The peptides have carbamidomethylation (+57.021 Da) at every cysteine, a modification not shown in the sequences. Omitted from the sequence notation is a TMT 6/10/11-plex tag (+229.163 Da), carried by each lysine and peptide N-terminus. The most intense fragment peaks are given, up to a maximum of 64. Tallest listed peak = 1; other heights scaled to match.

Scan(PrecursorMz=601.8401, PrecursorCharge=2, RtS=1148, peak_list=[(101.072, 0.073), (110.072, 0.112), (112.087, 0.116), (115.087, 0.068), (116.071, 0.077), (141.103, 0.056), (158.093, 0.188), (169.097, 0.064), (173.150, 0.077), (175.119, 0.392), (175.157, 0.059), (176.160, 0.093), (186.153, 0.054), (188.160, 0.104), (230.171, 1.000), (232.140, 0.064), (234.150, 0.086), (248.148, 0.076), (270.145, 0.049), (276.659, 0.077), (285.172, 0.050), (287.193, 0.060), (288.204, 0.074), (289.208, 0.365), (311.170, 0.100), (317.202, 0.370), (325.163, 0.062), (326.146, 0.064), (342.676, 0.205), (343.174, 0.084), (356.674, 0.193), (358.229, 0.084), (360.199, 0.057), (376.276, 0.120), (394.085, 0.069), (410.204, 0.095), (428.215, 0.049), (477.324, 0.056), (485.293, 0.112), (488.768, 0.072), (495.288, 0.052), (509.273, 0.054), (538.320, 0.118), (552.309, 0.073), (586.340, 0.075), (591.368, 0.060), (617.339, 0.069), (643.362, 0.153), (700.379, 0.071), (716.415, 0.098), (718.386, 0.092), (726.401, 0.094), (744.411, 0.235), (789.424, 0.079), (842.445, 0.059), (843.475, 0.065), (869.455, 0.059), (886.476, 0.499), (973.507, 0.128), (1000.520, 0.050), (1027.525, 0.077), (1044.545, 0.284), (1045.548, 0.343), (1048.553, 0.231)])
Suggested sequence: SPATGTVQGR
ID confidence: 99%
Mods: only the fixed ones
Calculated monoisotopic mass: 1201.6618 Da
Bond coverage: 9 of 9
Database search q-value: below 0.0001
Protein: Cartilage intermediate layer protein 1 (Cilp, Q66K08)
Residues: 1140-1149
Marked peaks: y1 (175.12), y2 (232.14), y3 (360.20), y6 (617.34), y7 (718.39), y8 (789.42), y9 (886.48), b1 (317.20), b3 (485.29), b4 (586.34), b5 (643.36), b6 (744.41), b7 (843.48), y1-NH3 (158.09), y3-NH3 (343.17), y7-H2O (700.38), y9-NH3 (869.46), b6-H2O (726.40), a1 (289.21), a6 (716.42), internal PAT (270.15), internal PATGT (428.22), imm. Q (101.07), imm. R-NH3 (112.09), intact tag (230.17)

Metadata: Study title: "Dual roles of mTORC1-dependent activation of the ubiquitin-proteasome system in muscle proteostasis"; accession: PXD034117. Sample organism: Mus musculus. Protease for the digest: trypsin. Measurements were performed with Q Exactive HF as the instrument.